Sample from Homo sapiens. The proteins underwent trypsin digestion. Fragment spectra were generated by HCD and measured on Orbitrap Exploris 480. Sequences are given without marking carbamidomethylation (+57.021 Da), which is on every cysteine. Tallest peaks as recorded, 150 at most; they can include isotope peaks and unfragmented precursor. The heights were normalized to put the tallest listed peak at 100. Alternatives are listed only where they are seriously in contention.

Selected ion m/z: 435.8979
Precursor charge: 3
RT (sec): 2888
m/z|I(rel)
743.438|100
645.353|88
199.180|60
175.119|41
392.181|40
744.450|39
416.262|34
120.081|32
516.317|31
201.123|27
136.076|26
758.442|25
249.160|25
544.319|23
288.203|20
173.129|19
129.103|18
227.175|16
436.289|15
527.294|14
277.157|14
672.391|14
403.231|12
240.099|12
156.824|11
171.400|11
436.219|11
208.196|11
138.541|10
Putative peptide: LYDIEQQQIR
Estimated probability: 99%
Alternatives: none close
Elemental formula: C57H92N16O19
Error: -0.5 ppm
Bond coverage: 7 of 9
Protein match: Lambda-crystallin homolog (CRYL1, Q9Y2S2)
Protein's organism: Homo sapiens
Fragment matches:
175.119,y1
288.203,y2
416.262,y3
544.319,y4
672.391,y5
277.157,b2
392.181,b3
527.294,y4-NH3
249.160,a2
136.076,Imm-Y